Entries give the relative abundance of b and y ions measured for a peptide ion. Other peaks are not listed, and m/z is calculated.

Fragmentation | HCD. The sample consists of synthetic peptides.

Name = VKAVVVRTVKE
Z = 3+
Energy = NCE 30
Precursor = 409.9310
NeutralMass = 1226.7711
mass=148.060, I=35, id=y1
mass=228.171, I=12, id=b2
mass=276.155, I=22, id=y2
mass=299.208, I=9, id=b3
mass=366.224, I=4, id=y6²⁺
mass=398.276, I=4, id=b4
mass=415.758, I=29, id=y7²⁺
mass=427.285, I=5, id=b8²⁺
mass=465.293, I=27, id=y8²⁺
mass=497.345, I=2, id=b5
mass=500.811, I=100, id=y9²⁺
mass=564.859, I=58, id=y10²⁺
mass=632.373, I=10, id=y5
mass=731.441, I=32, id=y6
mass=830.509, I=61, id=y7
mass=853.562, I=25, id=b8
mass=929.578, I=16, id=y8
mass=1000.615, I=13, id=y9
//

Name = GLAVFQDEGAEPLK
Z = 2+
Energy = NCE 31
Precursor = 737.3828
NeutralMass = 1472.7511
mass=147.113, I=6, id=y1
mass=171.113, I=44, id=b2
mass=242.150, I=100, id=b3
mass=260.197, I=2, id=y2
mass=341.218, I=16, id=b4
mass=357.250, I=44, id=y3
mass=486.292, I=9, id=y4
mass=493.743, I=5, id=y9²⁺
mass=557.329, I=4, id=y5
mass=567.277, I=6, id=y10²⁺
mass=614.351, I=16, id=y6
mass=731.372, I=2, id=b7
mass=743.393, I=18, id=y7
mass=858.420, I=37, id=y8
mass=986.479, I=26, id=y9
mass=1133.547, I=72, id=y10
mass=1232.616, I=12, id=y11
mass=1303.653, I=7, id=y12
//

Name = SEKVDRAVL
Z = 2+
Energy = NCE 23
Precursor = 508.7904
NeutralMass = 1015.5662
mass=132.102, I=4, id=y1
mass=217.082, I=14, id=b2
mass=231.170, I=3, id=y2
mass=345.177, I=6, id=b3
mass=358.190, I=1, id=b6²⁺
mass=393.709, I=6, id=b7²⁺
mass=400.753, I=60, id=y7²⁺
mass=443.243, I=100, id=b8²⁺
mass=444.245, I=12, id=b4
mass=458.309, I=6, id=y4
mass=465.274, I=5, id=y8²⁺
mass=559.272, I=5, id=b5
mass=573.336, I=22, id=y5
mass=672.404, I=45, id=y6
mass=715.373, I=2, id=b6
mass=786.410, I=7, id=b7
mass=800.499, I=23, id=y7
mass=885.479, I=6, id=b8
//